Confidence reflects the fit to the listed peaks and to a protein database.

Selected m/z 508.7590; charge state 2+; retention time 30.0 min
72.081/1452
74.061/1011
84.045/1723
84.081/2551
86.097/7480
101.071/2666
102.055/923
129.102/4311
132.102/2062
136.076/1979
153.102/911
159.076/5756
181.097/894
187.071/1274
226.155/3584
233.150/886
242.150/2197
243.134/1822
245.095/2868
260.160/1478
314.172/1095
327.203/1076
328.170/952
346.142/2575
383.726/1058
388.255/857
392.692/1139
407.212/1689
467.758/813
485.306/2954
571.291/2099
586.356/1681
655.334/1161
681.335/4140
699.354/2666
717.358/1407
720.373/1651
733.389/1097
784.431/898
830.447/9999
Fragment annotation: y7 830.447, immonium L/I 86.097, a2 159.076, PK internal 226.155, y4 485.306, PM(+15.99) internal 245.095, immonium Q 101.071, PM(+15.99)T internal 346.142, immonium K-NH3 84.081, y2-H2O 242.150, PM(+15.99)TPK internal 571.291, y1 132.102, y2-NH3 243.134, immonium Q-NH3 84.045, y7-NH3 2+ 407.212, y5 586.356, y2 260.160, b2 187.071, y6 733.389, TPK internal 327.203, immonium T 74.061, y3 388.255
Plausible peptides:
1. DAPM(+15.99)TPKQI: 99%
Modified residues: oxidation on M4
Monoisotopic mass: 1015.5008 Da
Mass error: +2.6 ppm
Intensity explained: 68%
Cleavages seen: 7 of 8
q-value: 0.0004
Source protein: Polycomb group protein ASXL1 (ASXL1, Q8IXJ9)
Position in protein: 26-34
Taxon: Homo sapiens
Stretches of unproven order: D1-A2

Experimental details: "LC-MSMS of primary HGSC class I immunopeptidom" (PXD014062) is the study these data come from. Species of origin: Homo sapiens. Sample details: material: ovarian tumor tissue; clinical group: high-grade serous ovarian carcinoma; extract: MHC class I immunoprecipitated peptides (W6/32). The peptides were not produced by a protease digestion step. Analysis was carried out on Q Exactive HF.